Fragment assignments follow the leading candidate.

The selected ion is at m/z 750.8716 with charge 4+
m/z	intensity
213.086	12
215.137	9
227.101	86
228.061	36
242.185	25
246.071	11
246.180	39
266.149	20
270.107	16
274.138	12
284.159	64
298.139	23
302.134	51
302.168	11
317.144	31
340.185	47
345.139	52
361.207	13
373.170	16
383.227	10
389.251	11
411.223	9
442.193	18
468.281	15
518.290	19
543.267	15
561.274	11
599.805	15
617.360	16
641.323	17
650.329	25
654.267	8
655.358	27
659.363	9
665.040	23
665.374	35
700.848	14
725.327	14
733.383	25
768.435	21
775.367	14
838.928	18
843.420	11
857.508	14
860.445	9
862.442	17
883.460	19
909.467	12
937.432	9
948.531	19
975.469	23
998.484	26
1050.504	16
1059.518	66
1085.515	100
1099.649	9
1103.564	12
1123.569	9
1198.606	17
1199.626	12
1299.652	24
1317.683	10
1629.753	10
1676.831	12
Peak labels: y2 +VK = 246.180 | y3 +D = 361.207 | y5 +QK = 617.360 | y7 +QD = 860.445 | y8 +D = 975.469 | y9 +K = 1103.564 | y11 +TL = 1317.683 | y14 +PDF = 1676.831 | y14^2+ = 838.928 | y19^2+ = 1059.518 | y20^2+ +K = 1123.569 | y23^3+ +PEI = 862.442 | b2 +[Carbamyl]-SD = 246.071 | b3 +V = 345.139 | b8 = 883.460 | y7-NH3 = 843.420 | y10-NH3 = 1199.626 | y19-H2O^2+ = 1050.504 | b2-H2O = 228.061 | a3 = 317.144 | PGD internal = 270.107 | APE internal = 298.139 | PEI internal = 340.185 | APEI internal = 411.223 | PGDTA internal = 442.193 | PEIK internal = 468.281
Best match: [Carbamyl]-SDVAPEIKPGDTAPDFTLKDQDQKDVK - 80%
Neutral mass: 2999.457 Da

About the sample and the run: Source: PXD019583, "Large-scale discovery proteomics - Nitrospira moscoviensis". The analysed material came from Nitrospira moscoviensis. Sample conditions: run type: fraction series; strain: M-1; genome: NZ_CP011801.1; material: cells; medium: NOB mineral salts medium with nitrite; setting: membrane bioreactor, steady state; extract: soluble protein fraction, high pH reversed-phase fractionated; fraction: high pH fraction 3. The protease here was trypsin. Instrument | Q Exactive.